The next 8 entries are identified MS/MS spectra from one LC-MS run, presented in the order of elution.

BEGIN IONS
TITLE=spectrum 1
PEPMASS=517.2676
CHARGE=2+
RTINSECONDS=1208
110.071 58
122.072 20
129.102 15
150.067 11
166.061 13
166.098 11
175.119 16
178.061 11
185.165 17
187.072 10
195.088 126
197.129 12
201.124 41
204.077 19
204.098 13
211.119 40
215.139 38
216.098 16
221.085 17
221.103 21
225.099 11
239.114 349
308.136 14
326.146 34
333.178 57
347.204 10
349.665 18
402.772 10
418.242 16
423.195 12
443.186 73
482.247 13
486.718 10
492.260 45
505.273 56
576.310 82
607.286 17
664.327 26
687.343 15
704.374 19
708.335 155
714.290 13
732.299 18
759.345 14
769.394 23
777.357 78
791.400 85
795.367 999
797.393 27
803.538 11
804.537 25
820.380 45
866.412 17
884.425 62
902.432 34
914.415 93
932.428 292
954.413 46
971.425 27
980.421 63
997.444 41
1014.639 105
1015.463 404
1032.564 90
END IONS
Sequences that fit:
  ELSQASAATR (confidence 0.90)
Assigned peaks:
* 175.12 = y1
* 347.20 = y3
* 418.24 = y4
* 505.27 = y5
* 576.31 = y6
* 704.37 = y7
* 791.40 = y8
* 215.14 = a2
Likely co-fragmented peptide: THSTDRVSM (2+), giving b2 239.11, b3 326.15, y4 492.26, y5 607.29, y6 708.34, y7 795.37, b7 797.39, b8 884.43, y8 932.43

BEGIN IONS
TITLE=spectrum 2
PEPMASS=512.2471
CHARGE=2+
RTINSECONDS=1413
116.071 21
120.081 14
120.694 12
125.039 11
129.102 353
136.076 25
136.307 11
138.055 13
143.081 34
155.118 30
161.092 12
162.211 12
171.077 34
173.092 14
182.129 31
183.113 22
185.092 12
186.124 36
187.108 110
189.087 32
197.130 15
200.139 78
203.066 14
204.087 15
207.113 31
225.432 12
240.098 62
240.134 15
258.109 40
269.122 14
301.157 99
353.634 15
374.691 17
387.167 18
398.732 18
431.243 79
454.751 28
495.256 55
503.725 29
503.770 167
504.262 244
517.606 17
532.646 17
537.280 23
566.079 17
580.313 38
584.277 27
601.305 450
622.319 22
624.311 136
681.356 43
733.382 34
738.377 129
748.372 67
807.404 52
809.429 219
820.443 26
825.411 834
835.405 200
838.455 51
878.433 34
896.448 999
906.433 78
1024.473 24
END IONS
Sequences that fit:
  STSFPQNSR (confidence 0.98)
Assigned peaks:
* 601.31 = y5
* 301.16 = y5 2+
* 748.37 = y6
* 374.69 = y6 2+
* 835.41 = y7
* 189.09 = b2
* 584.28 = y5-NH3
* 171.08 = b2-H2O
* 258.11 = b3-H2O
* 161.09 = a2
* 120.08 = imm F
Likely co-fragmented peptide: KASGTLREY (2+), giving b2 200.14, y4 580.31, y5 681.36, y6 738.38, y7 825.41, y8 896.45

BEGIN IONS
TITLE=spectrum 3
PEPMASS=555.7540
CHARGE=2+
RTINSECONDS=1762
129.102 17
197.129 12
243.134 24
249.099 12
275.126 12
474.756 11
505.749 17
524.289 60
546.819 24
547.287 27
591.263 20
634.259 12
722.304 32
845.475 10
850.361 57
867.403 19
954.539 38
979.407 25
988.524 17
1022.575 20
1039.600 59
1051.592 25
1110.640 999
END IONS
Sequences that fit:
  HHSTQMQEL (confidence 0.90)
Assigned peaks:
* 275.13 = b2
* 591.26 = b5
* 722.30 = b6
* 850.36 = b7
* 979.41 = b8
* 243.13 = y2-H2O

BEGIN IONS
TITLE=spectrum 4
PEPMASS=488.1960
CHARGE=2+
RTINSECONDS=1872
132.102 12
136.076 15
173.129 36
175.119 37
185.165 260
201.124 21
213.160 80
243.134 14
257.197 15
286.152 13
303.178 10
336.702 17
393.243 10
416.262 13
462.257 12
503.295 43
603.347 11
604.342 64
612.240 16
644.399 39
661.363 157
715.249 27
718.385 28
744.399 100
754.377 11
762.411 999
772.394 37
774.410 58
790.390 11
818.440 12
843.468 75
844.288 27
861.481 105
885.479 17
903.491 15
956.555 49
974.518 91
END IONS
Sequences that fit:
  SHDSANCEL (confidence 0.90)
Assigned peaks:
* 132.10 = y1
* 612.24 = b6
* 715.25 = b7
* 844.29 = b8
* 243.13 = y2-H2O
Likely co-fragmented peptide: IVTGTSIQR (2+), giving y1 175.12, b2 213.16, y2 303.18, y3 416.26, y4 503.30, y5 604.34, y6 661.36, y7 762.41, y8 861.48

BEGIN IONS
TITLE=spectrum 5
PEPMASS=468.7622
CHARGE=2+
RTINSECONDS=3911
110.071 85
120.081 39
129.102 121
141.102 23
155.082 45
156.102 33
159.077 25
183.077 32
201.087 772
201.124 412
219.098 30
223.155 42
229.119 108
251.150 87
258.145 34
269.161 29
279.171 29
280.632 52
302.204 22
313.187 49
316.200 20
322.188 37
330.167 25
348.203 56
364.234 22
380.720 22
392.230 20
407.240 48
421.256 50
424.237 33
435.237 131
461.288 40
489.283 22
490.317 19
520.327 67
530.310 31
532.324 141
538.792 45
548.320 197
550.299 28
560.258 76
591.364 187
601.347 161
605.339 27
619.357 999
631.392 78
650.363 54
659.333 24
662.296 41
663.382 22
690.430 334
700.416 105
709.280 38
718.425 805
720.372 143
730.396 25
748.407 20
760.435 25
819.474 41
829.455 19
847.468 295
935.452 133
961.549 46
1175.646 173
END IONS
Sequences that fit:
  SPLHLAVEA (confidence 0.95)
Assigned peaks:
* 219.10 = y2
* 435.24 = b4
* 548.32 = b5
* 619.36 = b6
* 718.43 = b7
* 847.47 = b8
* 424.24 = b8 2+
* 201.09 = y2-H2O
* 530.31 = b5-H2O
* 601.35 = b6-H2O
* 700.42 = b7-H2O
* 829.46 = b8-H2O
* 407.24 = a4
* 520.33 = a5
* 591.36 = a6
* 690.43 = a7
* 819.47 = a8
* 201.12 = internal VE-CO
* 223.16 = internal LH-CO
* 229.12 = internal VE
* 251.15 = internal LH
* 322.19 = internal HLA
* 348.20 = internal PLH
* 364.23 = internal LHL
* 421.26 = internal HLAV
* 461.29 = internal PLHL
* 532.32 = internal PLHLA
* 631.39 = internal PLHLAV
* 110.07 = imm H

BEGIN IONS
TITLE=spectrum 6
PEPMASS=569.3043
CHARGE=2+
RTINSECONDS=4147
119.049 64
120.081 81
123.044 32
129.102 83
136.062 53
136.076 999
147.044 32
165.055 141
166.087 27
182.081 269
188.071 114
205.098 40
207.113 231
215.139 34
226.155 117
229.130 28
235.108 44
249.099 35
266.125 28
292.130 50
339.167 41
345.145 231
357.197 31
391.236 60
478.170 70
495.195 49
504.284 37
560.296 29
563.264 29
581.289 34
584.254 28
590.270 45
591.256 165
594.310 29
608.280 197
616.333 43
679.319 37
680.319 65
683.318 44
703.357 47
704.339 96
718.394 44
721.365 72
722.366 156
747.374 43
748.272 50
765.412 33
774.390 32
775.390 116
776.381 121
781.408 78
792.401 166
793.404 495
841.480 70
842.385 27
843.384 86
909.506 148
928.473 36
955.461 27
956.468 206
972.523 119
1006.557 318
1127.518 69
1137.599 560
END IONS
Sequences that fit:
  MPKMKMPKF (confidence 0.90)
Assigned peaks:
* 166.09 = y1
* 391.24 = y3
* 781.41 = y6
* 909.51 = y7
* 1006.56 = y8
* 357.20 = b3
* 616.33 = b5
* 747.37 = b6
* 972.52 = b8
* 560.30 = prec-H2O 2+
* 1137.60 = prec
* 120.08 = imm F
Likely co-fragmented peptide: QHDNIIAYY (2+), giving y1 182.08, b2 266.13, y2 345.15, b4 495.20, b5 608.28, b6 721.37, b7 792.40, b8 955.46

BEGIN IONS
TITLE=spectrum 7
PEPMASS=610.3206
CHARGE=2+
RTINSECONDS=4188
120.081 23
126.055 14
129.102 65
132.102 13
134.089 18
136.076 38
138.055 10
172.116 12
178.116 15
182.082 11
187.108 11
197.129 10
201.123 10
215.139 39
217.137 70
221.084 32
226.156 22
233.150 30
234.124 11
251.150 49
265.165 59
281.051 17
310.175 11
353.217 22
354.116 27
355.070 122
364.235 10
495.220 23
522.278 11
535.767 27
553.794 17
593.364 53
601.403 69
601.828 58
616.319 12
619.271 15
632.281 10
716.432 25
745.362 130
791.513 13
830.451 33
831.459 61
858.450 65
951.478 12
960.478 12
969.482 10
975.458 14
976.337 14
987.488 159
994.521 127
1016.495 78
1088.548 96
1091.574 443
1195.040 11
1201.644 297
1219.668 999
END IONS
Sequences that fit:
  LHIDHEIETL (confidence 0.99)
Assigned peaks:
* 132.10 = y1
* 233.15 = y2
* 969.48 = y8
* 251.15 = b2
* 364.24 = b3
* 616.32 = b5
* 745.36 = b6
* 858.45 = b7
* 987.49 = b8
* 1088.55 = b9
* 215.14 = y2-H2O
* 951.48 = y8-H2O
* 535.77 = b9-H2O 2+
* 830.45 = a7

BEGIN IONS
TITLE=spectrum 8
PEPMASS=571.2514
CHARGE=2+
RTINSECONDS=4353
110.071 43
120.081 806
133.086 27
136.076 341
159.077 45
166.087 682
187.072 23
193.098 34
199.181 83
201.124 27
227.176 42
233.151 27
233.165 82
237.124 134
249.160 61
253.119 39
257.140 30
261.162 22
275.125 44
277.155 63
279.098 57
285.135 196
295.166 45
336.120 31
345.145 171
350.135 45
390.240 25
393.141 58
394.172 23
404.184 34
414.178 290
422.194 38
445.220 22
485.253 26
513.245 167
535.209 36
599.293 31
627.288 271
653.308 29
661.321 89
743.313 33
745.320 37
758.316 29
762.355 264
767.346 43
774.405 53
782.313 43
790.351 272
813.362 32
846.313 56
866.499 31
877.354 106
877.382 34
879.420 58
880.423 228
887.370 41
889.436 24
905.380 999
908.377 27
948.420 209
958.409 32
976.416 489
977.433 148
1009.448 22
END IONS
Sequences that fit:
  FHEVGGYDAF (confidence 0.99)
Assigned peaks:
* 166.09 = y1
* 237.12 = y2
* 285.14 = b2
* 414.18 = b3
* 513.25 = b4
* 627.29 = b6
* 790.35 = b7
* 905.38 = b8
* 976.42 = b9
* 887.37 = b8-H2O
* 958.41 = b9-H2O
* 257.14 = a2
* 485.25 = a4
* 599.29 = a6
* 762.36 = a7
* 877.38 = a8
* 948.42 = a9
* 159.08 = internal DA-CO
* 187.07 = internal DA
* 279.10 = internal YD
* 336.12 = internal GYD
* 350.14 = internal YDA
* 393.14 = internal GGYD
* 110.07 = imm H
* 120.08 = imm F
* 136.08 = imm Y
Likely co-fragmented peptide: HHFPAAIDSF (2+), giving y2 253.12, b2 275.13, b3 422.19, b6 661.32, b7 774.41, b8 889.44

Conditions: The sample was prepared from Homo sapiens. Conditions of this sample: material: primary tumor tissue (colon); clinical group: colorectal adenocarcinoma; extract: HLA class I peptides (W6/32 immunoprecipitation). No protease was added before measurement. The spectra were recorded on Orbitrap Ascend.